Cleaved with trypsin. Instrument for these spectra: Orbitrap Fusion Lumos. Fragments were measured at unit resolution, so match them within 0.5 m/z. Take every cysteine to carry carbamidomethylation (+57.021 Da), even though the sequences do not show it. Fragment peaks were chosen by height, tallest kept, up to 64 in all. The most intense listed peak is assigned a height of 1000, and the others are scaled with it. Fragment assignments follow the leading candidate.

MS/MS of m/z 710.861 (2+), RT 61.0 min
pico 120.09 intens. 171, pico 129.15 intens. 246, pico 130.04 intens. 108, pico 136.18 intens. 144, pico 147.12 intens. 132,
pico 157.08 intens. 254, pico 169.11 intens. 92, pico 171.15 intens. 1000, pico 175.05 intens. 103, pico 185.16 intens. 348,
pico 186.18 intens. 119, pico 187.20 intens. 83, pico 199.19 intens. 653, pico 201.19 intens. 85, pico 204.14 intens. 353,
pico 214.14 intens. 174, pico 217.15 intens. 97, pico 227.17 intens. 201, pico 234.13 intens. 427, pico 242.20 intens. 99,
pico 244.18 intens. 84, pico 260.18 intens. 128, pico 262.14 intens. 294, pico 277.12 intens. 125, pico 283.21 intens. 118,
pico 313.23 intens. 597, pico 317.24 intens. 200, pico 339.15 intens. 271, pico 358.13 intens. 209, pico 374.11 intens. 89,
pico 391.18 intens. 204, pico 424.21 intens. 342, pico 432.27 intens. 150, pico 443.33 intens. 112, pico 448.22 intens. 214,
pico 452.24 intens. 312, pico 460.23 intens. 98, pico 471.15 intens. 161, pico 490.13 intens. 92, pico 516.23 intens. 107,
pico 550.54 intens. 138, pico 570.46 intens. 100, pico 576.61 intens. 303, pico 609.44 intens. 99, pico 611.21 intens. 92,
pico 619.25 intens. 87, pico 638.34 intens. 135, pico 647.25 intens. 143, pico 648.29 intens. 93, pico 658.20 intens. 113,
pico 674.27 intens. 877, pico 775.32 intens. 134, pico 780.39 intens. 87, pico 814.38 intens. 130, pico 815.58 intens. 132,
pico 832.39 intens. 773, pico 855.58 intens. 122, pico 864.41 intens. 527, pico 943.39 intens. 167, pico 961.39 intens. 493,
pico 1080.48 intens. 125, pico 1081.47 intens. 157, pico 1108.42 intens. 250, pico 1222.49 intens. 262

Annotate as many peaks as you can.
147.12 y1
204.14 y2
317.24 y3
448.22 y4
674.27 y6
775.32 y7
832.39 y8
961.39 y9
1108.42 y10
1222.49 y11
199.19 b2
313.23 b3
460.23 b4
129.15 y1-H2O
814.38 y8-H2O
943.39 y9-H2O
443.33 b4-NH3
171.15 a2
432.27 a4
120.09 imm. F

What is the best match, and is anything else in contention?
* VVNFEGTPEMIGK (prob. 0.99)

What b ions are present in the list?
b2, b3 and b4.